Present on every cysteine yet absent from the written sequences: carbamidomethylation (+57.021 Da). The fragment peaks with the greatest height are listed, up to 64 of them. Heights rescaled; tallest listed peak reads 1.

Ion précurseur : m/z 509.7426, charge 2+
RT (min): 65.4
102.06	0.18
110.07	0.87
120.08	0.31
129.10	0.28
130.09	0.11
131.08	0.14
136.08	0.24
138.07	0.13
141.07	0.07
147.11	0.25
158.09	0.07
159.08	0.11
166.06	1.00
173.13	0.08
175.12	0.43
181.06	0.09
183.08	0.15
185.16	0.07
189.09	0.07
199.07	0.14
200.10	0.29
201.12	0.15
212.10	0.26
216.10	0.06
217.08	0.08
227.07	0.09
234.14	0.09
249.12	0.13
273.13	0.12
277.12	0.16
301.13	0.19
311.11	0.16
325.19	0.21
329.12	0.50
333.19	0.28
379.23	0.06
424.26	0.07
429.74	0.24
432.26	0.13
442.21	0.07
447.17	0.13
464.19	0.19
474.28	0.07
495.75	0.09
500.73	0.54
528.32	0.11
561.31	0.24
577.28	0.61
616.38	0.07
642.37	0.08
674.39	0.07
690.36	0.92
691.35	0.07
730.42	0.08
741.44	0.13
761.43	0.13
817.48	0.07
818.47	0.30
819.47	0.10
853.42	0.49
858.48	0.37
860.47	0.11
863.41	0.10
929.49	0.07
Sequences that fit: {"(+27.99)-HYLICER": 0.90}
PTMs: formylation on the N-terminus | Elemental formula: C44H67N13O13S | Precursor mass error: +0.4 ppm | Share of listed intensity explained: 51% | Backbone bonds with an ion: 5 of 6 | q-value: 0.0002 | Protein: C-type lectin domain family 1 member B (Clec1b, Q9JL99) | Position in protein: 212-218 | Measured neutral mass: 1017.471 Da | Stretches of unproven order: C5-E6
Explained peaks:
* 175.12 = y1
* 464.19 = y3
* 577.28 = y4
* 690.36 = y5
* 853.42 = y6
* 166.06 = b1
* 329.12 = b2
* 442.21 = b3
* 158.09 = y1-NH3
* 447.17 = y3-NH3
* 311.11 = b2-H2O
* 138.07 = a1
* 301.13 = a2
* 500.73 = precursor-H2O++
* 102.06 = imm. E
* 110.07 = imm. H
* 136.08 = imm. Y

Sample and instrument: In terms of species, the sample is from Mus musculus. Sample details: genotype: wild type; material: spleen; extract: integral membrane fraction (carbonate-extracted); time: adult. enzyme=trypsin.